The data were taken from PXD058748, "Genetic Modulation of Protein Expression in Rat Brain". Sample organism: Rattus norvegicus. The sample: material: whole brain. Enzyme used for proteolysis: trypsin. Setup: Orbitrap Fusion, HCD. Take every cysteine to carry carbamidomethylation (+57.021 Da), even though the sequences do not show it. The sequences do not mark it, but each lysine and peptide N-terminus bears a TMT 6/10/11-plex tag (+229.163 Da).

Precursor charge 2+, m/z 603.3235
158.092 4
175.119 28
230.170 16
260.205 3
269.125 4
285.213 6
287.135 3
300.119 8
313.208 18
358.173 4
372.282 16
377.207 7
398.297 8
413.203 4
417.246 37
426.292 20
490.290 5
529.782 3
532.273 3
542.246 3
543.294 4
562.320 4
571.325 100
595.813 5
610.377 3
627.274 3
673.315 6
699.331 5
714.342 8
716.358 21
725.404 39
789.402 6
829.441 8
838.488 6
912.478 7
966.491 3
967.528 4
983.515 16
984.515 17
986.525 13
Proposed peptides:
* M[Oxidation]IPSDLER - 99%
Mods: oxidation on M1
Monoisotopic mass: 1204.6325 Da
Precursor error: -0.0 ppm
Cleavages seen: 5 of 7
Source protein: Glutamate decarboxylase 2 (Gad2, Q05683)
Measured neutral mass: 1204.632 Da
Order not shown by the fragments: P3-S4, L6-E7
Assigned peaks:
175.119 → y1
417.246 → y3
532.273 → y4
716.358 → y6
829.441 → y7
377.207 → b1
490.290 → b2
789.402 → b5
158.092 → y1-NH3
287.135 → y2-NH3
699.331 → y6-NH3
426.292 → b2-CH4SO
610.377 → b4-CH4SO
725.404 → b5-CH4SO
838.488 → b6-CH4SO
967.528 → b7-CH4SO
571.325 → precursor-CH4SO^2
300.119 → internal-PSD
413.203 → internal-IPSD
542.246 → internal-PSDLE
230.170 → whole tag